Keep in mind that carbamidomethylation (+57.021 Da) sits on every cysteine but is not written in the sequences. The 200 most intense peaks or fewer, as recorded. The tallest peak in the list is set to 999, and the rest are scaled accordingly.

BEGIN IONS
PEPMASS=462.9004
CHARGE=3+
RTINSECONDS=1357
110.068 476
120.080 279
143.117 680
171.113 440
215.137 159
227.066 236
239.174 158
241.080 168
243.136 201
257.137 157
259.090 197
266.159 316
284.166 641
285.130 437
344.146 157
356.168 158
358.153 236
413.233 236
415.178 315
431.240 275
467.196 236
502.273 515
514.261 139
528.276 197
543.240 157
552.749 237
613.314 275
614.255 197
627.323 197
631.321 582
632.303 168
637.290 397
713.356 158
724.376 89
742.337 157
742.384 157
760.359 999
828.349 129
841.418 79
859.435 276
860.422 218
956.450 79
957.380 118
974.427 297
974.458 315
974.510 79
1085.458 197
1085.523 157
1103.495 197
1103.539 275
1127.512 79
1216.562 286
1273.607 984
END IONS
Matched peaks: 760.359 y6 | 1273.607 y11 | 143.117 a2 | 284.166 y2 | 631.321 y5 | 502.273 y4 | 110.068 imm(H) | 171.113 b2 | 266.159 y2-H2O | 415.178 int. GLED | 974.458 y8 | 1216.562 y10 | 120.080 imm(F) | 859.435 y7 | 431.240 y3 | 613.314 y5-H2O | 1103.539 b10 | 413.233 b4 | 243.136 int. LE | 259.090 int. EE | 528.276 b5 | 627.323 b6 | 1103.495 y9 | 241.080 int. EE-H2O | 215.137 int. LE-CO | 356.168 int. AFH | 344.146 int. EDV | 543.240 y9-H2O^2 | 742.337 y6-H2O | 1085.523 b10-H2O | 841.418 y7-H2O | 956.450 b9
Best hit: IGLEDVEEAFHK, 99%
Modified residues: none
Intensity explained: 72%
Cleavages seen: 10 of 11
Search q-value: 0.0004
Order taken from the database: H11-K12

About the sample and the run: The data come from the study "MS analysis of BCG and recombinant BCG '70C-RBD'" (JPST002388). Sample conditions: organism: Mycobacterium bovis BCG; medium: Sauton medium; extract: SDS-PAGE gel band, in-gel trypsin digest. Proteins were subjected to digestion with trypsin. Instrument used: TripleTOF 5600.